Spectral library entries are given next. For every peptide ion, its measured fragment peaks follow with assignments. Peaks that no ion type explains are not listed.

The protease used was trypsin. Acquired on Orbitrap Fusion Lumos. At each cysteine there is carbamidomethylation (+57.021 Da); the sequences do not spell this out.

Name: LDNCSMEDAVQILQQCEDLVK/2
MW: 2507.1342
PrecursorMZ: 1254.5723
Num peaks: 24
133.0419 12 imm C(cam)
147.1119 16 y1
229.1178 15 b2
242.1482 19 internal QI
246.1801 14 y2
257.1255 17 internal QQ
275.0812 30 internal NC
343.1603 25 b3
359.2666 15 y3
390.1048 12 internal DNC
405.1064 28 internal CED
474.2892 26 y4
603.3319 17 y5
763.3679 46 y6
874.3951 24 y7-NH3
891.4250 28 y7
1001.4719 17 y8-H2O
1002.4557 33 y8-NH3
1019.4783 60 y8
1036.3602 16 b9
1132.5636 100 y9
1245.6398 14 y10
1373.7007 60 y11
1543.8102 17 y13
How sure: 0.99

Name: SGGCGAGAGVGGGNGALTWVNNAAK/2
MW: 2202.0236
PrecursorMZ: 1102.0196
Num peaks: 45
129.1025 13 y1-H2O
133.0425 15 imm C(cam)
147.1123 10 y1
159.0919 11 imm W
186.0870 10 internal NA
218.0594 10 internal GC
218.1497 20 y2
229.0930 16 internal NN
257.1259 10 internal NAA
275.0803 10 internal GGC
289.0950 10 internal CGA
289.1862 21 y3
300.1304 23 internal NNA
328.1597 10 internal VNN
362.1150 8 b4
371.1668 10 internal NNAA
401.1240 9 b5-H2O
403.2282 27 y4
419.1336 8 b5
462.1740 8 a6
472.1594 21 b6-H2O
490.1721 12 b6
500.2460 27 y5-NH3
517.2719 100 y5
529.1845 34 b7-H2O
547.1920 9 b7
600.2210 40 b8-H2O
616.3419 78 y6
618.2352 13 b8
657.2368 37 b9-H2O
675.2480 18 b9
756.3094 17 b10-H2O
785.3901 14 y7-NH3
802.4210 72 y7
903.4670 71 y8
1016.5478 36 y9
1087.5886 15 y10
1144.6001 27 y11
1315.6841 9 y13
1372.6962 22 y14
1412.6965 16 y15-NH3
1429.7236 35 y15
1430.7146 49 y15+i
1585.8129 33 y17
1713.8540 14 y19
How sure: 0.99

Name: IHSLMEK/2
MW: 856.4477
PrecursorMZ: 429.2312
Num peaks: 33
102.0546 6 imm E
104.0528 8 imm M
110.0712 46 imm H
129.1021 30 y1-H2O
130.0861 24 y1-NH3
147.1127 31 y1
173.1282 11 internal SL-CO
201.1228 10 internal SL
223.1556 14 a2
225.0977 16 internal HS
233.0952 2 internal ME-CO
251.1497 43 b2
258.1449 17 y2-H2O
261.0898 8 internal ME
276.1554 15 y2
314.1526 2 internal SLM-H2O
320.1717 8 b3-H2O
332.1631 6 internal SLM
338.1815 18 b3
407.1954 20 y3
420.2263 4 prec-H2O(2+)
433.2552 4 b4-H2O
451.2677 3 b4
461.2042 3 internal SLME
469.2222 11 internal HSLM
520.2786 9 y4
564.2951 2 b5-H2O
582.3000 2 b5
589.3028 4 y5-H2O
607.3122 53 y5
693.3444 1 b6-H2O
726.3591 35 y6-H2O
744.3693 100 y6
How sure: 0.99

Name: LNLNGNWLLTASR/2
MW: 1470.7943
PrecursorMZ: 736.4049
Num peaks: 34
159.0911 5 imm W
175.1186 14 y1
200.1388 22 a2
211.1073 20 b2-NH3
228.1338 95 b2
245.1233 4 y2-NH3
262.1512 10 y2
285.1552 3 internal LNG
286.1161 3 internal NGN
323.2088 3 b3-H2O
324.1903 6 b3-NH3
333.1877 22 y3
341.2184 8 b3
358.1515 3 internal GNW
399.1999 4 internal NLNG
417.2131 3 y4-NH3
434.2344 48 y4
495.2566 3 b5-NH3
512.2786 3 b5
547.3203 57 y5
609.3023 5 b6-NH3
614.3244 3 y11-NH3(2+)
660.4027 58 y6
795.3741 6 b7-NH3
846.4821 51 y7
943.4982 3 y8-NH3
960.5272 21 y8
1000.5233 4 y9-NH3
1017.5457 84 y9
1114.5586 18 y10-NH3
1131.5865 100 y10
1227.6414 12 y11-NH3
1244.6699 51 y11
1358.7208 3 y12
How sure: 0.99

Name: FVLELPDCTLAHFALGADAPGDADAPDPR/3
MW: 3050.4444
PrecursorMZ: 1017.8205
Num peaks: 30
120.0807 13 imm F
175.1187 7 y1
213.1597 2 internal VL
215.1386 4 internal TL
219.1489 22 a2
243.1336 13 internal LE
247.1437 21 b2
255.1444 4 y2-NH3
272.1713 100 y2
342.2014 3 internal VLE
356.1703 2 internal AHF
356.2180 4 internal LEL
360.2276 9 b3
373.1178 2 internal PDC
461.2747 3 a4
474.1614 2 internal PDCT
489.2697 10 b4
555.2867 14 y5
587.2491 2 internal PDCTL
658.2858 4 internal PDCTLA
741.3510 7 y7
1010.4535 12 y10
1081.4894 10 y11
1196.5242 2 y12
1225.5659 2 y24(2+)
1324.5793 6 y14
1437.6486 3 y15
1508.6987 3 y16
2450.0940 6 y24
2563.1741 2 y25
How sure: 0.99